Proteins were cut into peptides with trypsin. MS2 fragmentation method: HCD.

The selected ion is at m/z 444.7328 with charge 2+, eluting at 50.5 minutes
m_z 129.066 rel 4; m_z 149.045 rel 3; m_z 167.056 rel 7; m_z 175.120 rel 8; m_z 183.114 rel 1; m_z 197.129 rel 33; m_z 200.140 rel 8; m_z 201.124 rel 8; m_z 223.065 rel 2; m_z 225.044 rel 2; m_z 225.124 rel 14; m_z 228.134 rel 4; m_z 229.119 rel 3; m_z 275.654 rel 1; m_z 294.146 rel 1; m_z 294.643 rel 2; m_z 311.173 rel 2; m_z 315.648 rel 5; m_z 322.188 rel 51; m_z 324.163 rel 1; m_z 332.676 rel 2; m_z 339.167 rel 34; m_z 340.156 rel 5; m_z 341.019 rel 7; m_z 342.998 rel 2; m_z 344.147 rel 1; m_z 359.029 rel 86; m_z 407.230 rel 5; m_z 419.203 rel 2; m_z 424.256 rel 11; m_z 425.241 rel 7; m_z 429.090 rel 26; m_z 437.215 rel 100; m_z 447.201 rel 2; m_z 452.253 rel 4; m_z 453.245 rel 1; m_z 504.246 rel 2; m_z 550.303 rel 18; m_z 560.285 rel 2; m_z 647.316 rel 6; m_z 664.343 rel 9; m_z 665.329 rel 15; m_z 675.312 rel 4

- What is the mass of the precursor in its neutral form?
  It is 887.451 Da, since (m/z − 1.00728) × 2 gives that value.

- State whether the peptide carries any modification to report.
  Yes. To be listed: cyclisation to pyroglutamate on the N-terminus.

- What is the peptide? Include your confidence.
  [Gln->pyro-Glu]-QINIDFR - confident

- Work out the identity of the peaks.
  437.215: y3, 322.188: y2, 339.167: b3, 197.129: a2, 550.303: y4, 225.124: b2, 424.256: a4, 664.343: y5, 201.124: internal ID-CO, 200.140: internal IN-CO, 175.120: y1, 647.316: y5-NH3, 452.253: b4, 228.134: internal IN, 229.119: internal ID, 419.203: y3-H2O, 332.676: y5^2+, 311.173: a3, 275.654: y4^2+, 324.163: y5-NH3^2+

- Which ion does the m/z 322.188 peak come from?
  m/z 322.188, ion y2, the last 2 residues (FR), charge 1+.

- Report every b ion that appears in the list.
  b2, b3 and b4.